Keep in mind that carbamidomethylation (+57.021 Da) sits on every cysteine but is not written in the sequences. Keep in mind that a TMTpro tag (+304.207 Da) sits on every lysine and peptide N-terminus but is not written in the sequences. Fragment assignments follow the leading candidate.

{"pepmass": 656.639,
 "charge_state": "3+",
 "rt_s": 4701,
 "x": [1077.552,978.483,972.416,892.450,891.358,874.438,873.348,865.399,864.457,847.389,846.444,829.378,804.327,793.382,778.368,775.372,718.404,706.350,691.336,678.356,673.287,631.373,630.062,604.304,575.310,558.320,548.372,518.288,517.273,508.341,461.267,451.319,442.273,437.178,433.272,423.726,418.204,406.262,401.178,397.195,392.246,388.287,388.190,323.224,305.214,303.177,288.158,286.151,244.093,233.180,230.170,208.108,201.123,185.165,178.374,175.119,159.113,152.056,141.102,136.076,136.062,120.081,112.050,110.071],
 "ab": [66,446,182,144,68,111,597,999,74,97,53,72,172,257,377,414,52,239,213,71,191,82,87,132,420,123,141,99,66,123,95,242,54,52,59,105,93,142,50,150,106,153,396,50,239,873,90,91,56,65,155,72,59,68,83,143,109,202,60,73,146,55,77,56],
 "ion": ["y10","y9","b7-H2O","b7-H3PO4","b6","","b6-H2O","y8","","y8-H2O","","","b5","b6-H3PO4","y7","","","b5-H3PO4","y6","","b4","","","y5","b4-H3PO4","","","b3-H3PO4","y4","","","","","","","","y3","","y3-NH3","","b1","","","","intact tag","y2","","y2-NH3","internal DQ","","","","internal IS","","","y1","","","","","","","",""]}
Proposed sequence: SGS(ph)GMSVISSSSVDQR - probable, 95%
Modified residues: phosphorylation on S3
Formula: C69[13C]7H132N21[15N]2O33PS
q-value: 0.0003
Protein match: Intersectin-1 (Itsn1, Q9Z0R4)
Residues: 313-328
Species: Mus musculus
Observed mass: 1966.895 Da
Stretches of unproven order: G2-G4

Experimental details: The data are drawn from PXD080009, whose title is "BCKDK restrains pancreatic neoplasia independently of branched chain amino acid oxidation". This sample is of Mus musculus origin. Sample conditions: material: pancreas tissue; extract: phosphopeptide enrichment (Fe-NTA). Digest: trypsin. Instrument and fragmentation method: Orbitrap Fusion Lumos, HCD.